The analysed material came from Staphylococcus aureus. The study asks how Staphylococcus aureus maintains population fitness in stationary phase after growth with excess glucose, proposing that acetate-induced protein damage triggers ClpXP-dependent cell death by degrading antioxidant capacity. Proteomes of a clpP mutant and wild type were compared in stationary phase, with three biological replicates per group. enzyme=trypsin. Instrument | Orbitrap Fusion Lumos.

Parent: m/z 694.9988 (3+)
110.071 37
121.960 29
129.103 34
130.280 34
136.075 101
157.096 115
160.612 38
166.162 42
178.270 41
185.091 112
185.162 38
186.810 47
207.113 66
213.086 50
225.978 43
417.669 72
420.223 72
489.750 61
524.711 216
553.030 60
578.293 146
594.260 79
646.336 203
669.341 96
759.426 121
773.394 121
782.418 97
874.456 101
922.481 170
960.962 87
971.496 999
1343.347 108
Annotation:
ion	m/z
y6	646.336
y7 +I	759.426
y8 +Y	922.481
b7^2	417.669
b9^2 +VD	524.711
y1-H2O	129.103
Imm-H	110.071
Imm-Y	136.075
Best candidate: M(ox)HEAHPDVDIYIAALDEK (confidence 90%)
Modified residues: oxidation on M1; Chemical formula: C91H139N23O31S; Calculated monoisotopic mass: 2081.9728 Da; Mass error: +0.8 ppm; Intensity explained: 26%; Cleavages seen: 5 of 17; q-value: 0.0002; Taxon: Staphylococcus aureus; Residues the ladder does not order: M1-D7, V8-D9, A13-K18